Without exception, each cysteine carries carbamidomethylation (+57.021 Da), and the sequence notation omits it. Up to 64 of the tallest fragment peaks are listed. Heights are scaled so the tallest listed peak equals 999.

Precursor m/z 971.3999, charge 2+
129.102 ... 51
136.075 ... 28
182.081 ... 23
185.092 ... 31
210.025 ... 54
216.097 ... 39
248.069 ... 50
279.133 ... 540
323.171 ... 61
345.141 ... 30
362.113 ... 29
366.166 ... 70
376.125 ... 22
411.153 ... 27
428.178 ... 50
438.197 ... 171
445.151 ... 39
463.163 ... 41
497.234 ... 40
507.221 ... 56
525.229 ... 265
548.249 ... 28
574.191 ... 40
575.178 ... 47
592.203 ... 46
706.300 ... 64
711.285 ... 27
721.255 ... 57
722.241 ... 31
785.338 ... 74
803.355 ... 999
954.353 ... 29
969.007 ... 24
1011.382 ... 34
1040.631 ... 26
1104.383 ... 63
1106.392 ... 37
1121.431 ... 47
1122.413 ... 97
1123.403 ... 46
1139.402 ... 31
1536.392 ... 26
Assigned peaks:
- y1 +Y, 182.081
- y2 +P, 279.133
- y3 +S, 366.166
- y6 +PQD, 706.300
- y7 +P, 803.355
- b2 +SC, 248.069
- b3 +N, 362.113
- b4 +T, 463.163
- b5 +E, 592.203
- b8 +FNT, 954.353
- b9 +G, 1011.382
- y7-18, 785.338
- b4-18, 445.151
- b5-18, 574.191
- b5-17, 575.178
- b6-18, 721.255
- b6-17, 722.241
- b10-18, 1121.431
- b10-17, 1122.413
- int. SP, 185.092
- int. NT, 216.097
- int. QPP, 323.171
- int. NTE, 345.141
- int. CNT, 376.125
- int. PQDS, 428.178
- int. PPQD, 438.197
- int. PPQDS, 525.229
- Y immonium, 136.075
Best candidate: SCNTEFNTGQPPQDSPY 0.99
Modified residues: only the fixed ones
Chemical formula: C81H116N22O32S
Theoretical neutral mass: 1940.7847 Da
Precursor mass error: +0.3 ppm
Bonds covered: 11 of 16
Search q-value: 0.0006
Protein: Phytanoyl-CoA hydroxylase-interacting protein (PHYHIP, Q92561)
Protein positions: 185-201
Species: Homo sapiens

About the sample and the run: In terms of species, the sample is from Homo sapiens. The proteins underwent chymotrypsin digestion. Data were collected with HCD fragmentation on Q Exactive Plus.